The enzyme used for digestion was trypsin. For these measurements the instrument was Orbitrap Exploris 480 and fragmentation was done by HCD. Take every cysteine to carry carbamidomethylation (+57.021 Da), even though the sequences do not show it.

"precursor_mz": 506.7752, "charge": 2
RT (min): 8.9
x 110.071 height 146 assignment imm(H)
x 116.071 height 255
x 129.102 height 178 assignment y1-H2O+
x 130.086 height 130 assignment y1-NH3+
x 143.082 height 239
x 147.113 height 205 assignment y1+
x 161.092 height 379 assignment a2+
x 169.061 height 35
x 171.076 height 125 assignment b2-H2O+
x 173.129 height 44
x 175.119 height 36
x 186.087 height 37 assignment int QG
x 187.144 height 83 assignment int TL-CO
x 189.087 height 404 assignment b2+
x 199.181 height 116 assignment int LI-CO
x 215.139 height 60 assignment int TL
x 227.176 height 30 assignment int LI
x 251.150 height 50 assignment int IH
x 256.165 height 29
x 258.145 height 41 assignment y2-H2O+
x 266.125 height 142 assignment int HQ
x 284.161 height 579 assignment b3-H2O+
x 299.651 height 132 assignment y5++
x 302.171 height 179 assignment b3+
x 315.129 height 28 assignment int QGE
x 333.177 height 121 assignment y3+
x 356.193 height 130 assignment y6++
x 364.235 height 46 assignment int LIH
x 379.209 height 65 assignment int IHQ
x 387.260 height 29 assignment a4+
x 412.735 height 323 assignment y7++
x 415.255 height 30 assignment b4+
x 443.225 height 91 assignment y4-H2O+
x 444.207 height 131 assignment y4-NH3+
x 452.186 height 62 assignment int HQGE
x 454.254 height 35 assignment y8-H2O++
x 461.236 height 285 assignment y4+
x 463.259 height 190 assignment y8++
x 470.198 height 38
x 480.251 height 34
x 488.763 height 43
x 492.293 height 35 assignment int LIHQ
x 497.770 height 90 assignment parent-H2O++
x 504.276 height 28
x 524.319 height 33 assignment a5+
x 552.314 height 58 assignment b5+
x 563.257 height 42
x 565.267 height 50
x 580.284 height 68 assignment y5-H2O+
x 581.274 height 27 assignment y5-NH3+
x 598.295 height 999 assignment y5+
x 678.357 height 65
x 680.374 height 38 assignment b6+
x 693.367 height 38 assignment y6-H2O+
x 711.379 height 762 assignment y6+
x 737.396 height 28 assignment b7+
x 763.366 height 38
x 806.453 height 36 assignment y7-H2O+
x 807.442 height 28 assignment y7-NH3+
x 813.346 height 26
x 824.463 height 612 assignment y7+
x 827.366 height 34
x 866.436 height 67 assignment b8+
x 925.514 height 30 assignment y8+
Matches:
1. STLIHQGEK | 99%
Chemical formula: C43H73N13O15; Matched intensity: 88%; Backbone bonds with an ion: 8 of 8; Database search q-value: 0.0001; Precursor neutral mass: 1011.536 Da; Residues the ladder does not order: none